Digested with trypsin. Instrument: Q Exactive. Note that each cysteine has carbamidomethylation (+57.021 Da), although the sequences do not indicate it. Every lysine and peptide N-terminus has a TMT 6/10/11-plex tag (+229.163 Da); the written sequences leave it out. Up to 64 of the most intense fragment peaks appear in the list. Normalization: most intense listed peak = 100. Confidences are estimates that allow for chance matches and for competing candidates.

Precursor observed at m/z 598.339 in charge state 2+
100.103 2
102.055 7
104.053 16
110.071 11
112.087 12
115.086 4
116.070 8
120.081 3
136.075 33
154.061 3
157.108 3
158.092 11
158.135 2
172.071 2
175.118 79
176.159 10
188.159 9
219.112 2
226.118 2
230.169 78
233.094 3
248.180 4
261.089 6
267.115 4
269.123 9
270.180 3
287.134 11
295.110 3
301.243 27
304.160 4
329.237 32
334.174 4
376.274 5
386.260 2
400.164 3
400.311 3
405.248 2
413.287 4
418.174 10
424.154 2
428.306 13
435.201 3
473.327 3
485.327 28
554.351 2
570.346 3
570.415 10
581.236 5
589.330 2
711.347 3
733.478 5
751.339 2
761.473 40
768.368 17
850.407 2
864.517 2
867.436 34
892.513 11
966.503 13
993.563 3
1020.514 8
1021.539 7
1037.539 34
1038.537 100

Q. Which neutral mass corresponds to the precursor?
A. The m/z less the proton mass (1.00728), all multiplied by 2, is 1194.663 Da.

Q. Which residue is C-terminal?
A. Arginine, R.

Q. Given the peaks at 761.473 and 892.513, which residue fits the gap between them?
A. Measured gap 131.040 versus residue mass 131.040: a match to methionine (M).

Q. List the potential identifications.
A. VVGIYMER (confident)

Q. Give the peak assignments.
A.
175.118  y1
230.169  intact tag
761.473  b5
867.436  y7
136.075  imm Y
329.237  b1
485.327  b3
301.243  a1
768.368  y6
104.053  imm M
428.306  b2
112.087  imm R-NH3
892.513  b6
158.092  y1-NH3
287.134  y2-NH3
418.174  y3-NH3
102.055  imm E
261.089  int. ME
581.236  y4-NH3
733.478  a5
267.115  int. YM-CO
304.160  y2
334.174  int. GIY
711.347  y5
400.311  a2
270.180  int. VGI
435.201  y3
295.110  int. YM
233.094  int. ME-CO
157.108  y1-H2O
751.339  y6-NH3
864.517  a6
850.407  y7-NH3
589.330  parent-H2O^2
424.154  int. YME

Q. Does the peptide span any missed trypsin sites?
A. No missed sites.